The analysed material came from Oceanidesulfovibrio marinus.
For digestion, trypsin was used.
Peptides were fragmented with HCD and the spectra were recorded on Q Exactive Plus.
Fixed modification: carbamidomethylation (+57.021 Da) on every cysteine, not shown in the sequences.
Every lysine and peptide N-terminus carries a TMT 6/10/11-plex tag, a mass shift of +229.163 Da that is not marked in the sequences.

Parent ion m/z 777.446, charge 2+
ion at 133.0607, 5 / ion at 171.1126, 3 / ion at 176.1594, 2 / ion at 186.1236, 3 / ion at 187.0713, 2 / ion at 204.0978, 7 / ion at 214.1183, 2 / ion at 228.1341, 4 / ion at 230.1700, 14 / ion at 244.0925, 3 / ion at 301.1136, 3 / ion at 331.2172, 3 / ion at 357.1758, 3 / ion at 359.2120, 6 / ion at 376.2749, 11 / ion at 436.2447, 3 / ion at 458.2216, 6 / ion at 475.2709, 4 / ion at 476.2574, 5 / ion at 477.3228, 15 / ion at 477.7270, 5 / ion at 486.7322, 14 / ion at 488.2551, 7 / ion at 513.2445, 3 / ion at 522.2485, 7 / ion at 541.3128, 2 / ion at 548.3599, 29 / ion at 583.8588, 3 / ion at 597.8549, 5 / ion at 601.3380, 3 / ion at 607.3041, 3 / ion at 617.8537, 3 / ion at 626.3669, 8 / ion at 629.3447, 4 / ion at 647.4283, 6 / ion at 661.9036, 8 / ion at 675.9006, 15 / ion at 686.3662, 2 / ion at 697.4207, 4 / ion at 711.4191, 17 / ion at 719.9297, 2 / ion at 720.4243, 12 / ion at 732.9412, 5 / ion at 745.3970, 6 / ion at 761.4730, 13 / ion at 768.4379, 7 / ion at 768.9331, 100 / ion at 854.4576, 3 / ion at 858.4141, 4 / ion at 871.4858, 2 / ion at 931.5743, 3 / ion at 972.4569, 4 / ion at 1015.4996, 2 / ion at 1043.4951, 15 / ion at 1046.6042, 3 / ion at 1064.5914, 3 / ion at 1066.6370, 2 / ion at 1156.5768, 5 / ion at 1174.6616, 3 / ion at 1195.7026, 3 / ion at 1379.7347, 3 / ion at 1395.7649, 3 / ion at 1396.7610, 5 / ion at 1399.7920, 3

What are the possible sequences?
{"EELNRPLIGVAN": "99%"}

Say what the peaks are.
133.06 (y1), 171.11 (internal-IG), 187.07 (y2-NH3), 204.10 (y2), 228.13 (internal-LN), 230.17 (cleaved tag), 331.22 (a1), 357.18 (internal-ELN), 359.21 (b1), 476.26 (b6-NH3++), 488.26 (b2), 541.31 (b7++), 597.85 (b8++), 601.34 (b3), 617.85 (b9-NH3++), 626.37 (b9++), 675.90 (b10++), 711.42 (b11++), 768.44 (parent-H2O++), 768.93 (parent-NH3++), 854.46 (b5-NH3), 871.49 (b5), 1064.59 (b7-NH3), 1066.64 (y10)

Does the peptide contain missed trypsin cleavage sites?
Zero.

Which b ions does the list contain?
b1, b2, b3, b5, b7, b8, b9, b10 and b11.